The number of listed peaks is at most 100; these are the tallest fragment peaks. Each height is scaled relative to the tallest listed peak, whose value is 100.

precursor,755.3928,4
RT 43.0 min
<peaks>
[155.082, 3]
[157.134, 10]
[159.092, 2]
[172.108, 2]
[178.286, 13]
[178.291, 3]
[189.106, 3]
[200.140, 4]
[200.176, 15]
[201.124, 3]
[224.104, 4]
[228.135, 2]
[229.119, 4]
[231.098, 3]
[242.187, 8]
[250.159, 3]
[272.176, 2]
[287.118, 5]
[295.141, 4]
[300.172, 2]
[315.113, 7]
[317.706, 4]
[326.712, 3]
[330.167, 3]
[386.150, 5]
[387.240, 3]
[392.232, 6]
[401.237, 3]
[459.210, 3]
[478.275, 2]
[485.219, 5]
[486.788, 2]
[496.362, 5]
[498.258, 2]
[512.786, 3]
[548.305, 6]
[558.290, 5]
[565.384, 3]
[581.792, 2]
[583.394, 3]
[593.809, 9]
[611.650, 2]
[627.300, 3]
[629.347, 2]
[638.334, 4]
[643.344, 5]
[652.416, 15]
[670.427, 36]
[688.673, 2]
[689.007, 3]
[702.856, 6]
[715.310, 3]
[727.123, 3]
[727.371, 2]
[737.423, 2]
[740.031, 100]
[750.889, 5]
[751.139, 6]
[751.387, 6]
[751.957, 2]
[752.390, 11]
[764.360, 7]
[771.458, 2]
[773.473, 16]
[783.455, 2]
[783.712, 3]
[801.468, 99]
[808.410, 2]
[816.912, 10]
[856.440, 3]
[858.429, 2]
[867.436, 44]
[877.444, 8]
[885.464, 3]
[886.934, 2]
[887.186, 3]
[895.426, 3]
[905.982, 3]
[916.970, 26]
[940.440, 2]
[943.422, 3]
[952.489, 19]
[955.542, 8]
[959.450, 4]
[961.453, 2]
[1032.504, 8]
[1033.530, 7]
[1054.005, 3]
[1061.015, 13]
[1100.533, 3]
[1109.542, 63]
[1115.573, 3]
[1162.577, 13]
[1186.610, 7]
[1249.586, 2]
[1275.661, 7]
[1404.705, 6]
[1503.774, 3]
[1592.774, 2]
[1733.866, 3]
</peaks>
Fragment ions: none
Likeliest peptide: unassigned
Precursor neutral mass: 3017.542 Da

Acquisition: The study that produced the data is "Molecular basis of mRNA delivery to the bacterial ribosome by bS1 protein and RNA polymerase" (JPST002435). Organism of origin: Escherichia coli. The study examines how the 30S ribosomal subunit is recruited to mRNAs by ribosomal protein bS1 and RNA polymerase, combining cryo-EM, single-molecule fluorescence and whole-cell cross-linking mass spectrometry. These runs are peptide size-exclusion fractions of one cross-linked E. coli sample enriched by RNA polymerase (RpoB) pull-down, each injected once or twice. Sample details: fraction: peptide SEC fraction 6. Digestion of the proteins employed trypsin. The instrument was Orbitrap Fusion Lumos, and the fragmentation method was HCD.